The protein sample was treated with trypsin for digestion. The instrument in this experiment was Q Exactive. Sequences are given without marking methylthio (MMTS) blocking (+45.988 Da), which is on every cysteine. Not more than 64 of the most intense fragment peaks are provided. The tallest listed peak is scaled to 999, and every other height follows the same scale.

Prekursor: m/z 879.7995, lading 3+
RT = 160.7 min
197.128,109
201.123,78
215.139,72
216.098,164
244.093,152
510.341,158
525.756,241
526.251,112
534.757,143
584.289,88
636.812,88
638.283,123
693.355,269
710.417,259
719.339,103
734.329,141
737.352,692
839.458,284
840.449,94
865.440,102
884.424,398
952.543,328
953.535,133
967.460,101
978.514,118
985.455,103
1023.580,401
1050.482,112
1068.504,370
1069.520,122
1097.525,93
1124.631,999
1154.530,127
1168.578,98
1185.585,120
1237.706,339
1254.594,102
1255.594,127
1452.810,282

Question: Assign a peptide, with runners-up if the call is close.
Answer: AAAHTADVFTTVSQITALEAEHLLK
Confidence: near certain

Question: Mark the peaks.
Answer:
ion	m/z
int(IT-H2O)	197.128
int(TV)	201.123
int(IT)	215.139
int(SQ)	216.098
y4	510.341
b11-H2O(2+)	534.757
b12-H2O(2+)	584.289
b13(2+)	636.812
b7	638.283
y6	710.417
b8-H2O	719.339
b8	737.352
y7	839.458
b9	884.424
y8	952.543
b10-H2O	967.460
b10	985.455
y9	1023.580
b11-H2O	1068.504
y10	1124.631
b12	1185.585
y11	1237.706
b13-H2O	1254.594
b13-H2O 13C	1255.594
y13	1452.810

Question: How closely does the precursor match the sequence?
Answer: -1.6 ppm, based on a calculated m/z of 879.8009.